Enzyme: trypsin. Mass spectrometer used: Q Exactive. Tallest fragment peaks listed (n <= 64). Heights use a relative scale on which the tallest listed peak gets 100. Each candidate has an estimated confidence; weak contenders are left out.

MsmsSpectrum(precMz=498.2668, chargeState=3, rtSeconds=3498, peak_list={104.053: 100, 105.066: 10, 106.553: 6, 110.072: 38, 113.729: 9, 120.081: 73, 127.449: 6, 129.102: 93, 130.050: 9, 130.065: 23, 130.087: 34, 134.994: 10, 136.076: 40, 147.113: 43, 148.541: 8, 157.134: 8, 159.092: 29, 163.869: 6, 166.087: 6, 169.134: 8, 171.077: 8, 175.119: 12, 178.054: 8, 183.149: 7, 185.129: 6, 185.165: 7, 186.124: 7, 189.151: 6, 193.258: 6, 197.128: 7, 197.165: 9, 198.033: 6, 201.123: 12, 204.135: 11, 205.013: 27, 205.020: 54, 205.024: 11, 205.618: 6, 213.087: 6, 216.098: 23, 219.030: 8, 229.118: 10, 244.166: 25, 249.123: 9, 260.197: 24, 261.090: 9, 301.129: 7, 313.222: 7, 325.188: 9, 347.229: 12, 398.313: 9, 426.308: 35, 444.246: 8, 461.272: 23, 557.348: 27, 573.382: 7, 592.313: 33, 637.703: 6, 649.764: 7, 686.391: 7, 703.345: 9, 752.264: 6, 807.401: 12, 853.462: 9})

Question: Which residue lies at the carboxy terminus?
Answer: Lysine [K].

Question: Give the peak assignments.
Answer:
y1+ +K: 147.113
y2+ +L: 260.197
y3+ +S: 347.229
y4+ +N: 461.272
y5+ +M: 592.313
y7+ +SQ: 807.401
b3+ +KLA: 313.222
b4+ +I: 426.308
b5+ +M: 557.348
b6+ +E: 686.391
y1-H2O+: 129.102
y1-NH3+: 130.087
y4-NH3+: 444.246
y6-NH3+: 703.345
a4+: 398.313
M immonium: 104.053

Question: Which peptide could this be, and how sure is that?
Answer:
1. KLAIMESQMNSLK, probability 0.99